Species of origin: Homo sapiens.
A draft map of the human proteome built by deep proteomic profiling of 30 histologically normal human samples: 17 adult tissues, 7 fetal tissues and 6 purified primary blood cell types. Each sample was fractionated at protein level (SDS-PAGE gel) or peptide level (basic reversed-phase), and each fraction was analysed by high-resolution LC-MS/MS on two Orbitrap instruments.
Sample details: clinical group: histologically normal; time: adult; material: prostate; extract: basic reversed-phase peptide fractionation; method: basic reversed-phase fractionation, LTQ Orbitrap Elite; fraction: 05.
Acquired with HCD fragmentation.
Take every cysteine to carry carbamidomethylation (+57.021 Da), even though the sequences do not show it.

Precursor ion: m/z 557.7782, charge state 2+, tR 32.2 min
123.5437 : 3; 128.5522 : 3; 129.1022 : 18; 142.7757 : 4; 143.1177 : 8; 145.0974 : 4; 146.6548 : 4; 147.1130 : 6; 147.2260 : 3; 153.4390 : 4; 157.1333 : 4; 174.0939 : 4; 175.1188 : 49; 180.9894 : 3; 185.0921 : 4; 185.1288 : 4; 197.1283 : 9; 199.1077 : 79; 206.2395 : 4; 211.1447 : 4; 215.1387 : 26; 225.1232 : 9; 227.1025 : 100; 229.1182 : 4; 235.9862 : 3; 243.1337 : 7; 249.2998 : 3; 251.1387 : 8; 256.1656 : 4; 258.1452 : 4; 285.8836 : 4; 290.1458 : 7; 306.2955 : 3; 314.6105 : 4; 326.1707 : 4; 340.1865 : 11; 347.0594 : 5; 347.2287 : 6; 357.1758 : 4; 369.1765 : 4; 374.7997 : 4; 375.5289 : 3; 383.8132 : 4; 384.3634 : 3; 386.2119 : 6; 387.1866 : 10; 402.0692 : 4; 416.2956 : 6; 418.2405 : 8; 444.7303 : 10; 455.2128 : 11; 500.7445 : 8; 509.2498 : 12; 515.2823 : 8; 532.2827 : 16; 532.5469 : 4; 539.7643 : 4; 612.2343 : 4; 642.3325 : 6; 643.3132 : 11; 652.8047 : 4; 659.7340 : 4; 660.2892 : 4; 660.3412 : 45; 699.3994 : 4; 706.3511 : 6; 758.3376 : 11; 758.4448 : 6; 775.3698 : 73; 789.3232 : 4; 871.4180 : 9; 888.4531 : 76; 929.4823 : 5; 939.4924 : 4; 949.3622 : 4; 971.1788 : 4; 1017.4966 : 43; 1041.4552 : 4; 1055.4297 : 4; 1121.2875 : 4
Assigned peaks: 175.1188 -> y1 | 290.1458 -> y2 | 418.2405 -> y3 | 532.2827 -> y4 | 660.3412 -> y5 | 775.3698 -> y6 | 888.4531 -> y7 | 444.7303 -> y7^2+ | 1017.4966 -> y8 | 509.2498 -> y8^2+ | 227.1025 -> b2 | 340.1865 -> b3 | 455.2128 -> b4 | 642.3325 -> y5-18 | 643.3132 -> y5-17 | 758.3376 -> y6-17 | 871.4180 -> y7-17 | 199.1077 -> a2 | 215.1387 -> int EI-28 | 225.1232 -> int EI-18 | 229.1182 -> int ID | 243.1337 -> int EI | 357.1758 -> int IDQ
Leading candidate: PEIDQNKDR
Estimated confidence: 0.99
Mods: none; Elemental formula: C45H75N15O18; Monoisotopic mass: 1113.5415 Da; Precursor mass error: +0.4 ppm; Cleavages seen: 8 of 8; From protein: Eukaryotic translation initiation factor 4 gamma 2 (EIF4G2, P78344); Organism: Homo sapiens; Order not shown by the fragments: none